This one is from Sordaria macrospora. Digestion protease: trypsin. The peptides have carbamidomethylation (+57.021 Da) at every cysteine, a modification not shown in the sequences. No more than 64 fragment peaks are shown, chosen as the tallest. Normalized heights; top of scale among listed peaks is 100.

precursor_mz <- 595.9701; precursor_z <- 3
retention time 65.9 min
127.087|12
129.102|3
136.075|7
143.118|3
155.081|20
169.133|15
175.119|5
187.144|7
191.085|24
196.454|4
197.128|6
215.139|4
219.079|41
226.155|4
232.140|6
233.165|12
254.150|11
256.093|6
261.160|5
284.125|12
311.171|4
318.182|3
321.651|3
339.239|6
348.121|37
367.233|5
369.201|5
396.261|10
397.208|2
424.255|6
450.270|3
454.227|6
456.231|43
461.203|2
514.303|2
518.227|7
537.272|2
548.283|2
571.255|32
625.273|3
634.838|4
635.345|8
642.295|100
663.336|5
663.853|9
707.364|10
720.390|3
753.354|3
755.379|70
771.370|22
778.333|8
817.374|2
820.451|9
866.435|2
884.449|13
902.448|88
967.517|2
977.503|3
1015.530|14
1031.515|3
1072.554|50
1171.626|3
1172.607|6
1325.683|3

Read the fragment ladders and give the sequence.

Precursor m/z 595.9701 at 3+ works out to 1784.888 Da neutral mass.

y ions: C-terminus first, starting mass water plus a proton (19.018):
y1 175.119: +156.101 = R
y2 232.140: +57.021 = G
y3 369.201: +137.061 = H
y4 456.231: +87.030 = S
y5 571.255: +115.024 = D
y6 642.295: +71.040 = A
y7 755.379: +113.084 = L/I
y8 902.448: +147.069 = F
y9 1015.530: +113.082 = L/I
y10 1072.554: +57.024 = G
y11 1171.626: +99.072 = V
y13 1325.683: +154.057 = maybe G + P; order not shown
Gap between the last y ion and the whole peptide (MH+): 460.21 = a gap of unknown composition

b ladder from the N-terminus, baseline proton = 1.007:
b2 219.079: +218.072 = maybe A + M(+15.99), or M + S; order not shown
b3 348.121: +129.042 = E
b4 461.203: +113.082 = L/I
b5 518.227: +57.024 = G
b? 771.370: +253.143 = maybe P + R; order not shown
b? 884.449: +113.079 = L/I
b? 1031.515: +147.066 = F

b 518.227 plus y 1171.626 differs from the neutral mass plus two protons by 97.05 = P

Result: [218.072 Da]ELGPVGLFLADSHGR, incomplete where a mass is shown. L stands for leucine or isoleucine, which have the same mass.

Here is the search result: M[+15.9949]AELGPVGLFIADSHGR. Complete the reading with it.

M[+15.9949]A accounts for the 218.072 gap (calc. 218.073).
Total: 1784.888 Da calculated, 1784.888 Da from the precursor.

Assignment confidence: 0.99
Peak labels:
155.08  b2-64
169.13  internal PV-28
175.12  y1
191.09  a2
197.13  internal PV
219.08  b2
232.14  y2
233.17  internal LF-28
254.15  internal GPV
261.16  internal LF
284.13  b3-64
311.17  internal GPVG
318.18  internal GLF
321.65  y6(2+)
348.12  b3
367.23  internal LGPV
369.20  y3
397.21  b4-64
454.23  b5-64
456.23  y4
461.20  b4
514.30  internal PVGLF
518.23  b5
571.26  y5
625.27  y6-17
634.84  y12(2+)
642.30  y6
753.35  b8-18
755.38  y7
771.37  b8
820.45  b9-64
866.44  b9-18
884.45  b9
902.45  y8
967.52  b10-64
1015.53  y9
1031.52  b10
1072.55  y10
1171.63  y11
1325.68  y13